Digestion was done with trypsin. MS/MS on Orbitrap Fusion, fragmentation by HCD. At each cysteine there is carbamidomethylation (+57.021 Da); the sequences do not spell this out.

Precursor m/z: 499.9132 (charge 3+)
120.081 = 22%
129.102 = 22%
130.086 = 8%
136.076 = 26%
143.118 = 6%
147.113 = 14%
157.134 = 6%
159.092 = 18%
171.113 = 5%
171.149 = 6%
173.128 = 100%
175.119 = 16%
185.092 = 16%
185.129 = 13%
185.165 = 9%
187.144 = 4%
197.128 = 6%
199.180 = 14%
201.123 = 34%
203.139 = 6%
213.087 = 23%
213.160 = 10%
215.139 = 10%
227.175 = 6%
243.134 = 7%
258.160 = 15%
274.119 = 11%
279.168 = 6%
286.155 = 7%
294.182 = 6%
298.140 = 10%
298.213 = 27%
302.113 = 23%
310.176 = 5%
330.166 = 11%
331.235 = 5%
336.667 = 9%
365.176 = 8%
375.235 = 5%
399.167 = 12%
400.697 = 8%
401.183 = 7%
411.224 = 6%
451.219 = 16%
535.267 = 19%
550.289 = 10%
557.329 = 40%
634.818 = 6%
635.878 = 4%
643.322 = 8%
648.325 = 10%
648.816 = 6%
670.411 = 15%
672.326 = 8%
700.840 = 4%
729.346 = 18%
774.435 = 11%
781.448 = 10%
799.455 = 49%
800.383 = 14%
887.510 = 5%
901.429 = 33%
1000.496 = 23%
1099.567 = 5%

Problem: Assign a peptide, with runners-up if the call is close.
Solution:
- PDWVVTAGHCISR: 99%

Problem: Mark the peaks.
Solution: 159.092 (immonium W), 175.119 (y1), 185.092 (a2), 213.087 (b2), 336.667 (y5++), 365.176 (y6++), 375.235 (y3), 399.167 (b3), 400.697 (y7++), 401.183 (internal DWV), 451.219 (y8++), 535.267 (y4), 550.289 (y10++), 634.818 (y11-NH3++), 643.322 (y11++), 672.326 (y5), 700.840 (y12++), 729.346 (y6), 800.383 (y7), 901.429 (y8), 1000.496 (y9), 1099.567 (y10)

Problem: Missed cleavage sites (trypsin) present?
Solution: No site was missed.

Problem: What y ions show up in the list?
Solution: y1, y3, y4, y5, y6, y7, y8, y9, y10, y11 and y12.

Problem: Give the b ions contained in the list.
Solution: b2 and b3.

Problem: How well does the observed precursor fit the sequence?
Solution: Referenced to the computed m/z of 499.9138, the error is -1.1 ppm.